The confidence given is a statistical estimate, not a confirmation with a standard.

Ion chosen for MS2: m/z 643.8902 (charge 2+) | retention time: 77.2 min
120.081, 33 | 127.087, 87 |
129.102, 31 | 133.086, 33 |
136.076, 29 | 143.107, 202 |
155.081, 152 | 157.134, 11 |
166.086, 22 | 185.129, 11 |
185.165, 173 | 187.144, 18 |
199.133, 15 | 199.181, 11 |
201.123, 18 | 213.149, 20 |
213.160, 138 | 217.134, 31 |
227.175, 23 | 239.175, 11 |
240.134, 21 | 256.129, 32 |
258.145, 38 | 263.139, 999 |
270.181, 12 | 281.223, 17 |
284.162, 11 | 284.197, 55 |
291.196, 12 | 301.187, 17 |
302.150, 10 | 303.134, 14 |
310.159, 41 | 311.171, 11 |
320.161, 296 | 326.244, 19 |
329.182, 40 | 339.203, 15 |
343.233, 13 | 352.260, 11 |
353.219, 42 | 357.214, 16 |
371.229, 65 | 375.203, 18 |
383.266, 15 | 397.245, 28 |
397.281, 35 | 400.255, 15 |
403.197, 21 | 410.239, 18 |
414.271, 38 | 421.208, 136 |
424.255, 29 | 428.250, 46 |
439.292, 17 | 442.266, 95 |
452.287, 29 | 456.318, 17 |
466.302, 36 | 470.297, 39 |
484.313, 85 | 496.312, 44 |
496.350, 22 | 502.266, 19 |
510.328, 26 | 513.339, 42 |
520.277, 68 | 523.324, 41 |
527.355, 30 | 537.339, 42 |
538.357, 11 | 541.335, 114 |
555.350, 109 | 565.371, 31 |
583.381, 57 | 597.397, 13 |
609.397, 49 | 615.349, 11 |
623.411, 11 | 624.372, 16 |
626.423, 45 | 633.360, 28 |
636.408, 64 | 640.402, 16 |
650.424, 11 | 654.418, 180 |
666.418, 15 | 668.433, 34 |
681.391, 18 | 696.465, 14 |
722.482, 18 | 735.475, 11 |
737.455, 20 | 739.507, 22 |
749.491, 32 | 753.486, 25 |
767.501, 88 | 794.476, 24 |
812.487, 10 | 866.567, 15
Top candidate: VLASGLLLVTGPF
Match probability: 0.99
Chemical formula: C62H103N13O16; Theoretical neutral mass: 1285.7646 Da; Error: +1.0 ppm; Cleavages seen: 11 of 12; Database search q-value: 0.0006; Order not shown by the fragments: V1-L2
Fragment ions: [(263.139, "y2+"), (320.161, "y3+"), (654.418, "b7+"), (185.165, "a2+"), (155.081, "GP internal"), (213.160, "b2+"), (421.208, "y4+"), (541.335, "b6+"), (767.501, "b8+"), (127.087, "GP-CO internal"), (520.277, "y5+"), (371.229, "b4+"), (636.408, "b7-H2O+"), (284.197, "b3+"), (428.250, "b5+"), (626.423, "a7+"), (513.339, "a6+"), (353.219, "b4-H2O+"), (523.324, "b6-H2O+"), (329.182, "LASG internal"), (258.145, "SGL internal"), (397.281, "GLLL internal"), (120.081, "immonium F"), (749.491, "b8-H2O+"), (256.129, "TGP internal"), (633.360, "y6+"), (227.175, "LL internal"), (739.507, "a8+"), (166.086, "y1+"), (240.134, "SGL-H2O internal"), (403.197, "y4-H2O+"), (326.244, "LLV internal"), (502.266, "y5-H2O+"), (201.123, "VT internal"), (410.239, "b5-H2O+"), (866.567, "b9+"), (400.255, "a5+"), (343.233, "a4+"), (157.134, "LA-CO internal"), (185.129, "LA internal"), (199.181, "LL-CO internal"), (615.349, "y6-H2O+"), (302.150, "y3-H2O+")]

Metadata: The biological material was derived from Drosophila melanogaster. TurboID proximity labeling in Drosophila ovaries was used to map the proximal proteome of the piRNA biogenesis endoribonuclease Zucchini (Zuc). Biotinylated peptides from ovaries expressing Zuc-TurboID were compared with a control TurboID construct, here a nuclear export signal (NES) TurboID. Experimental condition: material: ovary; genotype: transgenic Zucchini-TurboID; treatment: bait: Zucchini-TurboID; extract: streptavidin-enriched biotinylated peptides. Digestion protease: trypsin. MS/MS on Orbitrap Eclipse, fragmentation by HCD.